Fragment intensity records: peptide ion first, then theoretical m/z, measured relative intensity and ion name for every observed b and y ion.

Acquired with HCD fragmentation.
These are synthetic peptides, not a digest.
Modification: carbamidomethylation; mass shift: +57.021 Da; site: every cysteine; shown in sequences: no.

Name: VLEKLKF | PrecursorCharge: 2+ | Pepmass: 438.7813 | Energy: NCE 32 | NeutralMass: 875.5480
166.086(610) [y1]
213.160(440) [b2]
268.184(10) [y4(2+)]
294.181(640) [y2]
342.202(70) [b3]
389.247(330) [y6(2+)]
407.265(320) [y3]
470.297(40) [b4]
535.360(400) [y4]
583.381(150) [b5]
664.403(1000) [y5]
711.476(20) [b6]
777.487(700) [y6]
//

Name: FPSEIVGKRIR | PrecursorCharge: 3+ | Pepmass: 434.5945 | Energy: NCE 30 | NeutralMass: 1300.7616
175.119(50) [y1]
245.128(40) [b2]
315.214(10) [y5(2+)]
364.748(30) [y6(2+)]
421.290(100) [y7(2+)]
485.811(160) [y8(2+)]
529.327(1000) [y9(2+)]
577.854(680) [y10(2+)]
629.421(20) [y5]
728.489(10) [y6]
//

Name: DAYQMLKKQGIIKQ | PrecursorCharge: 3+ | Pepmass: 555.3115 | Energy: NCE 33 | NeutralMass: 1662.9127
147.076(1000) [y1]
187.071(521) [b2]
275.171(718) [y2]
343.713(28) [y6(2+)]
350.135(282) [b3]
388.255(225) [y3]
407.761(127) [y7(2+)]
471.808(253) [y8(2+)]
478.193(141) [b4]
501.340(56) [y4]
528.350(352) [y9(2+)]
553.787(42) [b9(2+)]
558.361(253) [y5]
593.871(930) [y10(2+)]
609.234(99) [b5]
638.840(28) [b11(2+)]
657.900(549) [y11(2+)]
686.420(99) [y6]
695.382(28) [b12(2+)]
739.432(620) [y12(2+)]
759.429(127) [b13(2+)]
774.950(42) [y13(2+)]
814.515(141) [y7]
942.609(85) [y8]
978.508(28) [b8]
1055.693(42) [y9]
1186.734(42) [y10]
//

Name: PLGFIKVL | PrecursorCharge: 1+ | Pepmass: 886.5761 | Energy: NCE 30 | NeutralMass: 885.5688
211.144(120) [b2]
268.166(280) [b3]
359.265(190) [y3]
415.234(1000) [b4]
472.349(70) [y4]
528.318(510) [b5]
656.413(340) [b6]
676.439(50) [y6]
755.481(410) [b7]
789.523(20) [y7]
//

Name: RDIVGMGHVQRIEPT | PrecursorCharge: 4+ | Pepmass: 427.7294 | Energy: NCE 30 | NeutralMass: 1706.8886
120.066(140) [y1]
217.118(320) [y2]
272.135(520) [b2]
385.219(1000) [b3]
417.224(40) [b11(3+)]
433.719(20) [b8(2+)]
454.919(20) [b12(3+)]
483.253(30) [b9(2+)]
484.288(50) [b4]
490.270(70) [y8(2+)]
497.933(120) [b13(3+)]
518.780(70) [y9(2+)]
530.284(30) [b14(3+)]
541.309(60) [b5]
584.301(30) [y10(2+)]
612.811(240) [y11(2+)]
615.346(20) [y5]
625.333(50) [b11(2+)]
662.346(10) [y12(2+)]
729.371(20) [b7]
743.405(90) [y6]
842.473(100) [y7]
1036.553(20) [y9]
//

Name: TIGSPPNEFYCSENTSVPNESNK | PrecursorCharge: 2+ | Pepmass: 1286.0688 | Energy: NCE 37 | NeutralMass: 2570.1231
147.113(40) [y1]
215.139(60) [b2]
261.156(80) [y2]
272.160(40) [b3]
348.188(140) [y3]
477.230(90) [y4]
591.273(70) [y5]
653.299(40) [y12(2+)]
688.326(1000) [y6]
787.394(70) [y7]
874.427(50) [y8]
943.452(10) [b9]
975.474(30) [y9]
1089.517(20) [y10]
1106.976(20) [y19(2+)]
1465.622(20) [y13]
//

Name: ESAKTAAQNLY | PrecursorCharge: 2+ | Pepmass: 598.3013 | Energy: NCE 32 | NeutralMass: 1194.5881
182.081(1000) [y1]
217.082(450) [b2]
288.119(130) [b3]
295.165(200) [y2]
330.172(50) [b7(2+)]
394.201(170) [b8(2+)]
409.208(30) [y3]
416.214(50) [b4]
451.222(180) [b9(2+)]
507.764(100) [b10(2+)]
517.262(80) [b5]
588.299(160) [b6]
659.336(210) [b7]
679.341(20) [y6]
787.394(360) [b8]
901.437(520) [b9]
908.484(30) [y8]
979.521(40) [y9]
1014.521(80) [b10]
//

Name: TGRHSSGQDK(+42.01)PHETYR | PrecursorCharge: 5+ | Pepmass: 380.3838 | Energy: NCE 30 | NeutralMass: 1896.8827
158.092(60) [b3(2+)]
159.076(20) [b2]
175.119(260) [y1]
226.622(30) [b4(2+)]
268.133(30) [y6(3+)]
270.138(70) [b5(2+)]
313.654(90) [b6(2+)]
315.178(120) [b3]
338.182(180) [y2]
342.165(150) [b7(2+)]
353.169(1000) [y5(2+)]
401.696(850) [y6(2+)]
406.194(150) [b8(2+)]
439.230(280) [y3]
452.236(160) [b4]
463.707(570) [b9(2+)]
539.268(100) [b5]
568.273(700) [y4]
608.291(30) [y9(2+)]
626.300(70) [b6]
683.322(110) [b7]
705.331(340) [y5]
802.384(100) [y6]
811.381(20) [b8]
//

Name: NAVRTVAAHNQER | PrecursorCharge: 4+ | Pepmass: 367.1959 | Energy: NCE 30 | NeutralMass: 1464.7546
175.119(270) [y1]
186.087(20) [b2]
273.635(10) [y4(2+)]
304.162(100) [y2]
342.165(1000) [y5(2+)]
377.683(270) [y6(2+)]
394.543(200) [y10(3+)]
413.202(740) [y7(2+)]
427.565(340) [y11(3+)]
432.220(230) [y3]
451.244(140) [y12(3+)]
460.757(20) [b9(2+)]
462.736(60) [y8(2+)]
513.260(10) [y9(2+)]
546.263(980) [y4]
683.322(250) [y5]
754.359(70) [y6]
825.396(50) [y7]
//

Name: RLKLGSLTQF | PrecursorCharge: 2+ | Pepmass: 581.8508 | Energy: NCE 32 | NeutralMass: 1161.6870
166.086(660) [y1]
270.192(117) [b2]
294.145(426) [y2]
384.758(149) [b7(2+)]
395.193(192) [y3]
398.287(287) [b3]
435.282(394) [b8(2+)]
499.311(947) [b9(2+)]
511.371(287) [b4]
568.393(138) [b5]
655.425(266) [b6]
768.509(1000) [b7]
869.557(809) [b8]
997.615(298) [b9]
//

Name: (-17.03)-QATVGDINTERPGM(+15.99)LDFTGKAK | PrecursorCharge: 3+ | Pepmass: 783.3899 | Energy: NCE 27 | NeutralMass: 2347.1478
147.113(20) [y1]
183.076(10) [b2]
218.150(30) [y2]
284.124(130) [b3]
346.245(10) [y3]
383.193(250) [b4]
403.266(20) [y4]
440.214(70) [b5]
504.314(20) [y5]
555.241(150) [b6]
590.805(50) [y11(2+)]
651.382(70) [y6]
668.325(30) [b7]
668.856(90) [y12(2+)]
733.377(90) [y13(2+)]
766.409(20) [y7]
783.901(270) [y14(2+)]
840.922(490) [y15(2+)]
879.493(10) [y8]
883.416(10) [b9]
897.464(290) [y16(2+)]
954.978(190) [y17(2+)]
983.489(1000) [y18(2+)]
1033.023(50) [y19(2+)]
1168.559(20) [b11]
1180.603(40) [y11]
//